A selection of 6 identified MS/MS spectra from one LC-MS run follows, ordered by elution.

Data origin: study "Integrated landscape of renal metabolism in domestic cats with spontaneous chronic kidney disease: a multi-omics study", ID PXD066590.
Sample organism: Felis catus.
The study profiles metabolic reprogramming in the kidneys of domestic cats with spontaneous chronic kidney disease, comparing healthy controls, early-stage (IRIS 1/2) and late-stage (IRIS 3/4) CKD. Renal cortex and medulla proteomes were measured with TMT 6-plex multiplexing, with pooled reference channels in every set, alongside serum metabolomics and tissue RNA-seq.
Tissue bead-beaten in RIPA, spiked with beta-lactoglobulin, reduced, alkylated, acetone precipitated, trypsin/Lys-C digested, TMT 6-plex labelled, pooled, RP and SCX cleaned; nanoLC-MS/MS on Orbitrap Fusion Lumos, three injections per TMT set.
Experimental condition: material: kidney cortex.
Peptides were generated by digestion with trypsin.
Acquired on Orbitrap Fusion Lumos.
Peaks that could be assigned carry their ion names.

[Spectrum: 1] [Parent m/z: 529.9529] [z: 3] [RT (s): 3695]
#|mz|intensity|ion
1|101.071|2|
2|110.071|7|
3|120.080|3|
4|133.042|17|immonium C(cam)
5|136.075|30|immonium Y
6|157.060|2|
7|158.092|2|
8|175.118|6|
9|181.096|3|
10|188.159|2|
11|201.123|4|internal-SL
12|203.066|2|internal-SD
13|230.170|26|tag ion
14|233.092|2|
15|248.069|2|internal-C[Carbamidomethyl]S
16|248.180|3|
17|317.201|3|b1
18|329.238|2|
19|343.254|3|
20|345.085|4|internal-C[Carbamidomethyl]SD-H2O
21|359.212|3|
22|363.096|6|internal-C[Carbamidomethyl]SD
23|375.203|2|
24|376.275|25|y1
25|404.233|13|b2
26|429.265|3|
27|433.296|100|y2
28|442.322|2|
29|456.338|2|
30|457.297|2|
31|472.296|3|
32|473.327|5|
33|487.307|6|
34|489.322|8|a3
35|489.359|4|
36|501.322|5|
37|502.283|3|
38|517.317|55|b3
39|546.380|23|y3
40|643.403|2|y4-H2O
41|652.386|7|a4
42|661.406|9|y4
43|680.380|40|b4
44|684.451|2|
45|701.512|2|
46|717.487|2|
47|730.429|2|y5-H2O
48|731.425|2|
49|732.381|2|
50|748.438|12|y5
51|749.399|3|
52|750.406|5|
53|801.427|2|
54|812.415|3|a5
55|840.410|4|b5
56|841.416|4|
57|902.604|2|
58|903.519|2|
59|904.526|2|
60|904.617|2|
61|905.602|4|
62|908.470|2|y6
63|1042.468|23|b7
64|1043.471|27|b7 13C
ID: [TMT6plex]-SSLYC[Carbamidomethyl]SDIGK[TMT6plex] [confident, 99%]
Elemental formula: C63[13C]8H116N14[15N]2O22S | Backbone bonds with an ion: 9 of 9

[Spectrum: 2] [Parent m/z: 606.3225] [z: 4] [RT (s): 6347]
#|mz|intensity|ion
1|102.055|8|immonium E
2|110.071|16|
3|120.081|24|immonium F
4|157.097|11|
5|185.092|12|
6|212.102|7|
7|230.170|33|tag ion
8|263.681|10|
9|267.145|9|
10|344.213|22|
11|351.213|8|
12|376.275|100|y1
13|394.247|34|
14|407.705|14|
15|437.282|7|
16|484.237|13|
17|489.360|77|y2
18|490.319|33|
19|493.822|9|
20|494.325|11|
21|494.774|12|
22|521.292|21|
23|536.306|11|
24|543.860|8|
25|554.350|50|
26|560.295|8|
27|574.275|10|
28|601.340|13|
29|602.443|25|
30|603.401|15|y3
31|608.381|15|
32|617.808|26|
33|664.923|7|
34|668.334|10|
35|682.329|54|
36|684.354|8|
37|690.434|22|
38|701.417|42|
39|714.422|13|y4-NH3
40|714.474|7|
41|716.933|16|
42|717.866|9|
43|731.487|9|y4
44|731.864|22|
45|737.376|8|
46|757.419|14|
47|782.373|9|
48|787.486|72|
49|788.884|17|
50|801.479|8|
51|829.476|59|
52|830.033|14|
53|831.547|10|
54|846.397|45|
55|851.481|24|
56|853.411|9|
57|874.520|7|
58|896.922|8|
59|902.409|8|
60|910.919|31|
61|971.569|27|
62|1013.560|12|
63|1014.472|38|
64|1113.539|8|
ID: [TMT6plex]-FEPSSQMIEVQEGQNLK[TMT6plex] [fairly confident, 90%]
Elemental formula: C100[13C]8H174N24[15N]2O34S | Backbone bonds with an ion: 4 of 16

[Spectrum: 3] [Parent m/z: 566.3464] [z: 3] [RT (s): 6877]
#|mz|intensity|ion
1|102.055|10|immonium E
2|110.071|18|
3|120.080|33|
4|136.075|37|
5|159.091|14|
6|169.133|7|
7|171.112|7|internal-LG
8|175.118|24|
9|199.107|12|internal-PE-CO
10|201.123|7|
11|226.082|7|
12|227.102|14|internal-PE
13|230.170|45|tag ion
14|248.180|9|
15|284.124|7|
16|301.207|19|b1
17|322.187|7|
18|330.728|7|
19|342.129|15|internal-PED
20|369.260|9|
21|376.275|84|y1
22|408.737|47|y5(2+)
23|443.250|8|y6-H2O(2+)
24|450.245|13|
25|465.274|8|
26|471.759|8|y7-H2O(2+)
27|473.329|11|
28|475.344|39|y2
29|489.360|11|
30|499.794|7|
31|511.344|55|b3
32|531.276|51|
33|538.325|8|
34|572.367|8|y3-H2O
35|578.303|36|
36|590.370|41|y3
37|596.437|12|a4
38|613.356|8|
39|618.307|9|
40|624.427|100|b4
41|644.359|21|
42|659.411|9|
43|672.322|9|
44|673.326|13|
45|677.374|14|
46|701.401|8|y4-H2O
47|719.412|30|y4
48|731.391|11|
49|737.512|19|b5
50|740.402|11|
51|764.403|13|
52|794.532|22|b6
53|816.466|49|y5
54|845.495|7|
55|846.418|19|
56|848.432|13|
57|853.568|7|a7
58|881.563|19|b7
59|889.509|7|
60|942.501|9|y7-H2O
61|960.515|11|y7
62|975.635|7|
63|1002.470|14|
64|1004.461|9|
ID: [TMT6plex]-APIILGSPEDVK[TMT6plex] [confident, 99%]
Elemental formula: C72[13C]8H135N15[15N]2O22 | Backbone bonds with an ion: 10 of 11

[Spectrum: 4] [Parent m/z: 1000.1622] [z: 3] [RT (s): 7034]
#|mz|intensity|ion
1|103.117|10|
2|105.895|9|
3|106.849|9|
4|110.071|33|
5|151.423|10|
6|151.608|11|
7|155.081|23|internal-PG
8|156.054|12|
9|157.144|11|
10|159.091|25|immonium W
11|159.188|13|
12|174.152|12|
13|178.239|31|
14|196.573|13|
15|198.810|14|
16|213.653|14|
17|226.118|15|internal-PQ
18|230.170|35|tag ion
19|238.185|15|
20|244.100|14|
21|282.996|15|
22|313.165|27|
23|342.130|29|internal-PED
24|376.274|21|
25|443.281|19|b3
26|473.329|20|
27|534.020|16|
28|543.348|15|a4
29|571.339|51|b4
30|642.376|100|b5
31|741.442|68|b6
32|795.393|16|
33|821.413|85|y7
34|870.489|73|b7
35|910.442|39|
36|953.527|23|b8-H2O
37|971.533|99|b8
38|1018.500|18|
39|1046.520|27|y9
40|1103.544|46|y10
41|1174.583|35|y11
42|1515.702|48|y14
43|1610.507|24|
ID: [TMT6plex]-AAAQAVETPGWTAPEDAGPQPGSYEIR [fairly confident, 90%]
Elemental formula: C129[13C]4H201N34[15N]O44 | Backbone bonds with an ion: 11 of 26

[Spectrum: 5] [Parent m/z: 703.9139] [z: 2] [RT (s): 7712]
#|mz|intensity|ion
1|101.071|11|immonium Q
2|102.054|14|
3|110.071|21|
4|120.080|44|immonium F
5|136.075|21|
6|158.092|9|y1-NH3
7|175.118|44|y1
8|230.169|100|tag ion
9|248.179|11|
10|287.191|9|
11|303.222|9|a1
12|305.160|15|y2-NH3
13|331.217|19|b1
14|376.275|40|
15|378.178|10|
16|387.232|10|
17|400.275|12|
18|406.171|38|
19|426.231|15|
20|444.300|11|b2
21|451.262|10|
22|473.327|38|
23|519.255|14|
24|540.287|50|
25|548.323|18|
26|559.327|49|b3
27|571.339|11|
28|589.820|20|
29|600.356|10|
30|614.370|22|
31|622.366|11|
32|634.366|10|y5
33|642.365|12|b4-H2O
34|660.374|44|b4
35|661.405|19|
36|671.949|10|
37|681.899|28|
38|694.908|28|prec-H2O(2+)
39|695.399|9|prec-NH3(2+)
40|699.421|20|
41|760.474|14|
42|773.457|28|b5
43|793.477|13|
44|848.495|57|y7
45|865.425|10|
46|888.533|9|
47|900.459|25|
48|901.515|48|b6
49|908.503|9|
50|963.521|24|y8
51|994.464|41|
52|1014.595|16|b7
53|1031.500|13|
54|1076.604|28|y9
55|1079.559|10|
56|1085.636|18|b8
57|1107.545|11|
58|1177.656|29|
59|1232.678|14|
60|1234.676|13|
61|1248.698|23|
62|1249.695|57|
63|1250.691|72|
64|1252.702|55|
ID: [TMT6plex]-TLDTIQLAFR [confident, 99%]
Elemental formula: C61[13C]4H108N15[15N]O18 | Backbone bonds with an ion: 9 of 9

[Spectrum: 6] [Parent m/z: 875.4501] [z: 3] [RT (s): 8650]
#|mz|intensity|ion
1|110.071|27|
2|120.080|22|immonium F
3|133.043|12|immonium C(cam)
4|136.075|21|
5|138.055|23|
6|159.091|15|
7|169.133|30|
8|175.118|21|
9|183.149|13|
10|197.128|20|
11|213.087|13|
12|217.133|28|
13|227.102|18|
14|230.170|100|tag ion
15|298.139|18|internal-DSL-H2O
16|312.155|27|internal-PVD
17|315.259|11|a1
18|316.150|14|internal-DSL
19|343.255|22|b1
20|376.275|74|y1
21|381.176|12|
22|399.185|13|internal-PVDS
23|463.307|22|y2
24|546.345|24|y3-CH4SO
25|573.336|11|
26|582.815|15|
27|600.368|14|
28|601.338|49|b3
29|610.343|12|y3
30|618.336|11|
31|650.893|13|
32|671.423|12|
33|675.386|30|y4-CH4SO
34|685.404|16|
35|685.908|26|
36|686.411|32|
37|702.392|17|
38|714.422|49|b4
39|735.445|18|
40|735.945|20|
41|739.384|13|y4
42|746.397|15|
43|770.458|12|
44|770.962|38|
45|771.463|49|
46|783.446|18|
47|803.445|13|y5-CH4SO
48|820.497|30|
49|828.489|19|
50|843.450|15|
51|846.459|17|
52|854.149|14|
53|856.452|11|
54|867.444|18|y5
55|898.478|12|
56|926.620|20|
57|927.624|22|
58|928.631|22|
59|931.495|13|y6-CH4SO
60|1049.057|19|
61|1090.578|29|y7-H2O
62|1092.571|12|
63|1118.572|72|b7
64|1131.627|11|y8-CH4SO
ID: [TMT6plex]-LEELC[Carbamidomethyl]PFPVDSLQQEM[Oxidation]SK[TMT6plex] [confident, 99%]
Elemental formula: C109[13C]8H188N24[15N]2O37S2 | Backbone bonds with an ion: 9 of 17